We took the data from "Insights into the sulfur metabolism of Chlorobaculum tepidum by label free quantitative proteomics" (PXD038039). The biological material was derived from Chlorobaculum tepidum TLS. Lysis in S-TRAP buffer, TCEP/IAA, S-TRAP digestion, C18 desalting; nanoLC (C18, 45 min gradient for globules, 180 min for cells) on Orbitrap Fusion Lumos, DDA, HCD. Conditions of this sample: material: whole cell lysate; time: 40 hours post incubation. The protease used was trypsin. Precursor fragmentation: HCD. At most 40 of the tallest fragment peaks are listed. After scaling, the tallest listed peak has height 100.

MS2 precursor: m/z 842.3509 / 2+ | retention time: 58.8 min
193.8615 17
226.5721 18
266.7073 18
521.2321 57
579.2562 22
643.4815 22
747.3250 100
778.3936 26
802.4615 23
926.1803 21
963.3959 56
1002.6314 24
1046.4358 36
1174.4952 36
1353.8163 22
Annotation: y5 (521.2321) | y7 (747.3250) | y9 (963.3959) | y10-CH4SO (1046.4358) | y12-CH4SO (1174.4952)
Suggested sequence: GMGSLGAM(+15.99)SEPEGSSDR
Confidence: tentative, 45%
Not ruled out: GM(+15.99)GSLGAMSEPEGSSDR, speculative, 15%
Positional isomers that this scan does not fully resolve.
Neutral mass: 1682.687 Da